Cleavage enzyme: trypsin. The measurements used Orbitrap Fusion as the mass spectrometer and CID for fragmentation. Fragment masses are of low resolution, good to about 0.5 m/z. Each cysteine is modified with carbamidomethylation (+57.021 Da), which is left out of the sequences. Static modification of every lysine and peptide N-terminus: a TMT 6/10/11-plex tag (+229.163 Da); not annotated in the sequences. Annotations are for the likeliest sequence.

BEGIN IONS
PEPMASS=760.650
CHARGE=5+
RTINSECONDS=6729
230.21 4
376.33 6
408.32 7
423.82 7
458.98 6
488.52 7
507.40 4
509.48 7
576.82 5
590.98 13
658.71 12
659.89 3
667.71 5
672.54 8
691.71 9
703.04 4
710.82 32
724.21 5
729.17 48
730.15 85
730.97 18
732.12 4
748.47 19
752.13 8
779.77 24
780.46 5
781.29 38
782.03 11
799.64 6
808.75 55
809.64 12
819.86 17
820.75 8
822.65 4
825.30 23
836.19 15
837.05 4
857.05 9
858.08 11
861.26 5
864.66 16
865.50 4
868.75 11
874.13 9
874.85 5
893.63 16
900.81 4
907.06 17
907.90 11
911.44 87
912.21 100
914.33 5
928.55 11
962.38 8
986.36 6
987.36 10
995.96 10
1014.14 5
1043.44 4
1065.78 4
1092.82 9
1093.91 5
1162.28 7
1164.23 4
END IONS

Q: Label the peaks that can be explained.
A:
- 376.33: y(1) +K
- 423.82: y(3) 2+ +LK
- 488.52: y(4) 2+ +E
- 703.04: y(8) 2+
- 808.75: y(10) 2+ +PN
- 987.36: y(11) 2+ +K
- 691.71: y(12) 3+ +V
- 710.82: y(13) 3+ +G
- 748.47: y(14) 3+ +L
- 781.29: y(15) 3+ +V
- 819.86: y(16) 3+ +D
- 874.13: y(17) 3+ +Y
- 928.55: y(18) 3+ +Y
- 995.96: y(20) 3+ +TT
- 408.32: b(3) 2+ +VKE
- 458.98: b(4) 2+ +T
- 509.48: b(5) 2+ +T
- 590.98: b(6) 2+ +Y
- 672.54: b(7) 2+ +Y
- 730.15: b(8) 2+ +D
- 779.77: b(9) 2+ +V
- 836.19: b(10) 2+ +L
- 864.66: b(11) 2+ +G
- 1092.82: b(13) 2+ +VK
- 729.17: b(13) 3+

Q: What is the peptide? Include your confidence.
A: VKETTYYDVLGVKPNATQEELKK (prob. 0.99)